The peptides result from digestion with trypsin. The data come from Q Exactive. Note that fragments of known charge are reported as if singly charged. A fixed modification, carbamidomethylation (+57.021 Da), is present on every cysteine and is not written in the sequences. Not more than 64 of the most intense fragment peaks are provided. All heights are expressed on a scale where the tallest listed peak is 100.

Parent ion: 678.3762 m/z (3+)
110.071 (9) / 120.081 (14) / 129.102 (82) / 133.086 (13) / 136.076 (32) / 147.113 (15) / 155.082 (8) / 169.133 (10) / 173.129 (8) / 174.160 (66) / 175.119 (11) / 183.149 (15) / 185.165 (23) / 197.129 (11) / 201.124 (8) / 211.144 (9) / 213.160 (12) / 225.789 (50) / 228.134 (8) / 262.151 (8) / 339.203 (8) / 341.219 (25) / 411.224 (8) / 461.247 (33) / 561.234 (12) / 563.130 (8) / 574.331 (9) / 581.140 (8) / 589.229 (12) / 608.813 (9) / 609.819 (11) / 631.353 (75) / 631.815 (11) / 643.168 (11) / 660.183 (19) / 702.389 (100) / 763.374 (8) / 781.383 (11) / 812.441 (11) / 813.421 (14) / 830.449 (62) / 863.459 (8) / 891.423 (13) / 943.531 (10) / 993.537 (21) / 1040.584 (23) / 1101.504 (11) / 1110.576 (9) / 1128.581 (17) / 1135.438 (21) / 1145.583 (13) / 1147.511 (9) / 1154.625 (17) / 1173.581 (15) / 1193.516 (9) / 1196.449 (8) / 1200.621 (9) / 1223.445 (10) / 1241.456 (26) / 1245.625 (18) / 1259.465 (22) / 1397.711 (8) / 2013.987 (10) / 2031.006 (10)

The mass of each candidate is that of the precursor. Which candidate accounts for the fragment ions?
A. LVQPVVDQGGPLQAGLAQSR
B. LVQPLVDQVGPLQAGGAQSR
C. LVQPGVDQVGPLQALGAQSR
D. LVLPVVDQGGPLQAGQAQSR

Candidate A. Matching b and y ions: 14 for A, 5 for B, 11 for C and 4 for D.

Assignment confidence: 99%
Matched peaks:
175.119 → y1
185.165 → a2
213.160 → b2
262.151 → y2
339.203 → int(PLQ)
341.219 → b3
411.224 → int(PVVD)
461.247 → y4
574.331 → y5
631.353 → y6
702.389 → y7
812.441 → y8-H2O
813.421 → y8-NH3
830.449 → y8
943.531 → y9
993.537 → b10
1040.584 → y10
1154.625 → y12
1397.711 → y14